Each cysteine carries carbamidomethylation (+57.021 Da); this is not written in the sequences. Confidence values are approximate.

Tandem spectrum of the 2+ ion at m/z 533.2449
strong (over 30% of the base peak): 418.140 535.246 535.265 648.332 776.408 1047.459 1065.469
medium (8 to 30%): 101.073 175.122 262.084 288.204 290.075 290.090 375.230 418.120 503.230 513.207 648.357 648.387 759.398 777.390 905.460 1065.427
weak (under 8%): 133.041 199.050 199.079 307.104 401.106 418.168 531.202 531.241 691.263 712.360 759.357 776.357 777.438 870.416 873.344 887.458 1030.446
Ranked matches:
  CEQICSIR (prob. 0.99)
PTMs: only the fixed ones; Formula: C41H72N14O15S2; Error: +0.9 ppm; Bond coverage: 7 of 7; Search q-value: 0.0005
Explained peaks: {"776.408": "y(6)", "535.265": "y(4)", "418.140": "b(3)", "290.075": "b(2)", "648.357": "y(5)", "175.122": "y(1)", "905.460": "y(7)", "262.084": "a(2)", "375.230": "y(3)", "288.204": "y(2)", "503.230": "a(4)", "759.398": "y(6)-NH3", "513.207": "b(4)-H2O", "101.073": "imm. Q", "873.344": "b(7)-H2O", "133.041": "a(1)", "401.106": "b(3)-NH3", "531.241": "b(4)", "691.263": "b(5)", "887.458": "y(7)-H2O"}

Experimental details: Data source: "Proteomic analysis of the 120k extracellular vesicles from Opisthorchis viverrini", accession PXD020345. Sample organism: Opisthorchis viverrini. Conditions of this sample: material: 120k extracellular vesicles from adult worm excretory/secretory products; medium: RPMI 1640 with 1% glucose; extract: intravesicular cargo proteins (sonication release); fraction: gel slice 3. Proteins were subjected to digestion with trypsin. Instrument = TripleTOF 6600.